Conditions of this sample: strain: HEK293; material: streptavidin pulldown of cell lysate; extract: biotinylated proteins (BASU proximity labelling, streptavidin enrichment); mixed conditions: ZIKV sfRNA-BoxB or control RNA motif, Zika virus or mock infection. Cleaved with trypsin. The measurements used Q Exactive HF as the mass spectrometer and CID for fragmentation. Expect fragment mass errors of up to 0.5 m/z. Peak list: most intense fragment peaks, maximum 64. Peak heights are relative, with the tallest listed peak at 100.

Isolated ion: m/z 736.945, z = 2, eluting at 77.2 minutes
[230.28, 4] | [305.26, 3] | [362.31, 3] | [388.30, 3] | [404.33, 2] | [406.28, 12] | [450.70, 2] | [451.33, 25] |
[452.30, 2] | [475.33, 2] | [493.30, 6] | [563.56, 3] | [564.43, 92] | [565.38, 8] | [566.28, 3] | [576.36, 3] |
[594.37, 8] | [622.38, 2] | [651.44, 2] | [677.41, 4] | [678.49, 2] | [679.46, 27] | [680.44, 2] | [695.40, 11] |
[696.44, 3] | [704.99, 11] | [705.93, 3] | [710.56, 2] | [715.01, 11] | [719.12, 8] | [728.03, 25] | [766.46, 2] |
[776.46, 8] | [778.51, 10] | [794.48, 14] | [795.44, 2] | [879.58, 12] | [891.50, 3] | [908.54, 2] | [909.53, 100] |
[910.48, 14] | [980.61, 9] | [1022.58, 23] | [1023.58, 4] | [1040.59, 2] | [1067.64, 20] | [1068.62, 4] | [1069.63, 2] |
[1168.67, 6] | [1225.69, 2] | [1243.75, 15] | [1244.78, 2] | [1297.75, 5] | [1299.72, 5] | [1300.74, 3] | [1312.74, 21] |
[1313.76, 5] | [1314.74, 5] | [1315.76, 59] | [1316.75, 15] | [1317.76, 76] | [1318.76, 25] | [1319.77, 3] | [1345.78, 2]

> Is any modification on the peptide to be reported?
Yes, this peptide has a TMTpro tag on the N-terminus and a TMTpro tag on K8.

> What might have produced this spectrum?
[TMTpro]-TSTTVDLK[TMTpro] 99%

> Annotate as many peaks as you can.
909.53  b6
564.43  y2
679.46  y3
728.03  precursor-H2O++
451.33  y1
1022.58  b7
1067.64  y7
794.48  b5
910.48  b6 M+1
879.58  y5
406.28  b1
695.40  b4
778.51  y4
980.61  y6
565.38  y2 M+1
776.46  b5-H2O
594.37  b3
493.30  b2
1023.58  b7 M+1
677.41  b4-H2O
1068.62  y7 M+1
576.36  b3-H2O
696.44  b4 M+1
891.50  b6-H2O
766.46  a5
680.44  y3 M+1
795.44  b5 M+1
475.33  b2-H2O
452.30  y1 M+1
678.49  b4-H2O M+1

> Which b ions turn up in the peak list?
b1, b2, b3, b4, b5, b6 and b7.